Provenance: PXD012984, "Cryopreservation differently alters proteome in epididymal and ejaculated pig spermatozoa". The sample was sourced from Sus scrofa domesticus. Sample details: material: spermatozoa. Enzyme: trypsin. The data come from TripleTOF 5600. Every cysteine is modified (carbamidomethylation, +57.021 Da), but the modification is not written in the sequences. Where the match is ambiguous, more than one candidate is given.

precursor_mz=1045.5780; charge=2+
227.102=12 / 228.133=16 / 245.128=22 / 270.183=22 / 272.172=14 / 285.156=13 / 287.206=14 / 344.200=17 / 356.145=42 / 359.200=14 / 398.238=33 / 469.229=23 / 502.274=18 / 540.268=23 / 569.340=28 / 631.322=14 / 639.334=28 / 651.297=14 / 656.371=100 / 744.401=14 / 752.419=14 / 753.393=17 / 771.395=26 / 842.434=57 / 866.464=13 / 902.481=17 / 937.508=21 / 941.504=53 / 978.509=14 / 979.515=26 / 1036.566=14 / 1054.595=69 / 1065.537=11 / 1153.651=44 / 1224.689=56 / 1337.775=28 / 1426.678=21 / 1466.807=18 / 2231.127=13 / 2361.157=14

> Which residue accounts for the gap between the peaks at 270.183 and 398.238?
The spacing comes out at 128.055. That corresponds to glutamine (Q), residue mass 128.059.

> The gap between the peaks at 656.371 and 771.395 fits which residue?
gap=115.024; residue=aspartate (D); residue mass=115.027

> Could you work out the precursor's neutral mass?
2089.141 Da, the result of (m/z minus 1.00728) times 2.

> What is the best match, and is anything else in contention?
* LGVQPEELAVLVADSPISPR | firm, 99%

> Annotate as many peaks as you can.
[(272.172, "y2"), (359.200, "y3"), (569.340, "y5"), (656.371, "y6"), (771.395, "y7"), (842.434, "y8"), (941.504, "y9"), (1054.595, "y10"), (1153.651, "y11"), (1224.689, "y12"), (1337.775, "y13"), (1466.807, "y14"), (270.183, "b3"), (398.238, "b4"), (866.464, "b8"), (937.508, "b9"), (1036.566, "b10"), (639.334, "y6-NH3"), (753.393, "y7-H2O"), (902.481, "y17-NH3 2+"), (227.102, "int(PE)"), (228.133, "int(VQ)"), (285.156, "int(GVQ)"), (356.145, "int(PEE)"), (469.229, "int(PEEL)"), (540.268, "int(PEELA)")]

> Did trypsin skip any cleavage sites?
None were missed.

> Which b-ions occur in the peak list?
b3, b4, b8, b9 and b10.

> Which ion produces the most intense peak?
m/z 656.371 is due to y6, that is, the last 6 residues (SPISPR), charge 1+.

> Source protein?
Actin-like protein 7B (A0A4X1SP70), residues 140 to 159; it is shared, with other genes numbering 1.